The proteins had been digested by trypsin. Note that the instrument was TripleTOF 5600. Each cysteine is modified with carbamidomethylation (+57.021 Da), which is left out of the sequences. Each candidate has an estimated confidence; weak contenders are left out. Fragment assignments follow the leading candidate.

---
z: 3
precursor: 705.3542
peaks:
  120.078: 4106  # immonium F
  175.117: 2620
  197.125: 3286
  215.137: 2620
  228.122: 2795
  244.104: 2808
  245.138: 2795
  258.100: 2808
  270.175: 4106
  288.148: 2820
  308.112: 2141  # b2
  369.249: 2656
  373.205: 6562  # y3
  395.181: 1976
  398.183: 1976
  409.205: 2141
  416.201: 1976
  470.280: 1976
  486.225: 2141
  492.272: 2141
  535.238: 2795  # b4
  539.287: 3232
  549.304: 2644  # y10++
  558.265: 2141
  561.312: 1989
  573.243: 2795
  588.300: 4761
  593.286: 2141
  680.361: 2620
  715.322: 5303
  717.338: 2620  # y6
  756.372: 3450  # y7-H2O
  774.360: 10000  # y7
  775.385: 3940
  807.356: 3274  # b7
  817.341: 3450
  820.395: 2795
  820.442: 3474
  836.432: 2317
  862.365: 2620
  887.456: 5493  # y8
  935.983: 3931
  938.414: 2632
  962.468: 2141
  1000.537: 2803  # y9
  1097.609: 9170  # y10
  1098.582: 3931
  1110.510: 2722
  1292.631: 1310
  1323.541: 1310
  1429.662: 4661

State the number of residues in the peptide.
It has 19 residues.

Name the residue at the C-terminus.
K = lysine.

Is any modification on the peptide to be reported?
No, nothing to report.

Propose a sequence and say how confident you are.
{"FCQVNTGPLPLLGQSEPEK": 0.99}

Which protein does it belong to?
D-glutamate cyclase, mitochondrial (DGLUCY, Q7Z3D6), residues 55 to 73.

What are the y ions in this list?
y3, y6, y7, y8, y9 and y10.

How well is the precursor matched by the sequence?
Computed m/z 705.3577, giving -5.0 ppm error.

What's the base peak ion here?
What appears at m/z 774.360 is y7, namely the last 7 residues (GQSEPEK), charge 1+.